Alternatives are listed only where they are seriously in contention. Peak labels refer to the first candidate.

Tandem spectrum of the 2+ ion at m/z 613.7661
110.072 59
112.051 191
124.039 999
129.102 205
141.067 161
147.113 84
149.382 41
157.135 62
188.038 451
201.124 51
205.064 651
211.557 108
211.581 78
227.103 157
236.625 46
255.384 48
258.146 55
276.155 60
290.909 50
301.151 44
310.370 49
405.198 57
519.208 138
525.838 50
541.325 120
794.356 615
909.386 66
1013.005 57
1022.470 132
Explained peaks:
y1 +K	147.11
y2 +E	276.16
y3 +E	405.20
y6 +PEY	794.36
y7 +D	909.39
y8 +L	1022.47
b2 +GM[+15.9949]	205.06
y1-18	129.10
y2-18	258.15
b2-64	141.07
internal-PEYE	519.21
Proposed peptide: GM[+15.9949]LDPEYEEK
Match probability: 0.99
Calculated mass: 1225.5173 Da
Intensity explained: 46%
Bonds covered: 6 of 9
Organism: Bacillus subtilis
Measured neutral mass: 1225.518 Da
Residues the ladder does not order: G1-M2, P5-Y7

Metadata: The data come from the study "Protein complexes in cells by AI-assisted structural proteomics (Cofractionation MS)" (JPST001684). Sample organism: Bacillus subtilis subsp. subtilis str. 168. The sample was digested using trypsin. Instrument = Q Exactive.